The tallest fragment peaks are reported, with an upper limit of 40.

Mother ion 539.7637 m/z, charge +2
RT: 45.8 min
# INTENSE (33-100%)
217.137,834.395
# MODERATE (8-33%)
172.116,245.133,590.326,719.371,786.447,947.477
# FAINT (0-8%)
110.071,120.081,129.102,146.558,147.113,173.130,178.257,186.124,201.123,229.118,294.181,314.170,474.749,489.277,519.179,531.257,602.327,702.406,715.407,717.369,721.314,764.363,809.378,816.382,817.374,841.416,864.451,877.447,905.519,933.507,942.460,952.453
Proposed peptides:
1) MIDETRNSL: 99%
PTMs: none
Molecular formula: C43H75N13O17S
Theoretical neutral mass: 1077.5125 Da
Share of listed intensity explained: 68%
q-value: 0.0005
Protein: MICOS complex subunit MIC60 (IMMT, Q16891)
Position in protein: 647-655
Organism: Homo sapiens
Precursor neutral mass: 1077.513 Da
Peak identities: 489.28 (y4), 590.33 (y5), 719.37 (y6), 834.40 (y7), 947.48 (y8), 245.13 (b2), 201.12 (y2-H2O), 816.38 (y7-H2O), 817.37 (y7-NH3), 217.14 (a2), 531.26 (precursor-NH3 2+), 229.12 (ID internal)

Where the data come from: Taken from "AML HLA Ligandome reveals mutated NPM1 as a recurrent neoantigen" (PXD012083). Sampled organism(s): Homo sapiens. Sample details: clinical group: acute myeloid leukemia; extract: HLA-bound peptides (immunoprecipitation). Measurement was carried out with no protease digestion. Fragmentation was carried out by HCD.